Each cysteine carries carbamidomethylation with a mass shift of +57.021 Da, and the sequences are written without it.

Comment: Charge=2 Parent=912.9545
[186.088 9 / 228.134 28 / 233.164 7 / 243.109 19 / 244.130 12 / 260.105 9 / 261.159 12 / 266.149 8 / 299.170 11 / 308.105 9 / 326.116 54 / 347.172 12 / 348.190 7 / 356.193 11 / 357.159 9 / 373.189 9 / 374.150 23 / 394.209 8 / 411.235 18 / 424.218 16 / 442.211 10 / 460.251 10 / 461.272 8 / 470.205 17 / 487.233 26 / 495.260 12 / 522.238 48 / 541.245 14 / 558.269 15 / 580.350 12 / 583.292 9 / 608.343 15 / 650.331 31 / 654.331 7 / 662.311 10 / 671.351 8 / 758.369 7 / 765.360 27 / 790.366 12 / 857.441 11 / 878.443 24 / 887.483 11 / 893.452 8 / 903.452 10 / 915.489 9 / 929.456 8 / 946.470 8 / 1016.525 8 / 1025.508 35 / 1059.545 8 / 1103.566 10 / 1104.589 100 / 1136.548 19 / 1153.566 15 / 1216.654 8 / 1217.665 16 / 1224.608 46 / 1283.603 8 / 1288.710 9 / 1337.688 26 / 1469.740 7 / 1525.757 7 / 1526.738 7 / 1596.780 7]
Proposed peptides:
- INAGMLAQFIDKPVCF selected as M+1 (good)
Modified residues: only the fixed ones
Intensity explained: 61%
Source protein: Replication protein A 14 kDa subunit (RPA3, P35244)
Protein positions: 12-27
Organism: Homo sapiens
Measured neutral mass: 1823.894 Da (M+1 peak)
Residues whose order the peaks leave open: I1-N2, P13-V14, C15-F16
Interpreted peaks:
ion	m/z
int(NA)	186.088
b2+	228.134
int(FI-CO)	233.164
int(NAG)	243.109
int(DK)	244.130
int(VC)	260.105
int(FI)	261.159
b3+	299.170
y2-H2O+	308.105
y2+	326.116
int(AQF)	347.172
b4+	356.193
int(PVC)	357.159
int(AGML)	373.189
int(NAGM)	374.150
int(LAQF)	460.251
b5-NH3+	470.205
b5+	487.233
y4+	522.238
b6-NH3+	583.292
y5+	650.331
b7-NH3+	654.331
b7+	671.351
y6+	765.360
y7+	878.443
parent-H2O++	903.452
b9-NH3+	929.456
b9+	946.470
y8+	1025.508
y9-NH3+	1136.548
y9+	1153.566
y10+	1224.608
y11+	1337.688
y13+	1525.757
y14+	1596.780

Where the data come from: Source organism: Homo sapiens. Experimental condition: material: cell lysate tryptic digest; method: 1D RP UHPLC-MS/MS, 240 min gradient. The technique used to fragment the peptides was HCD.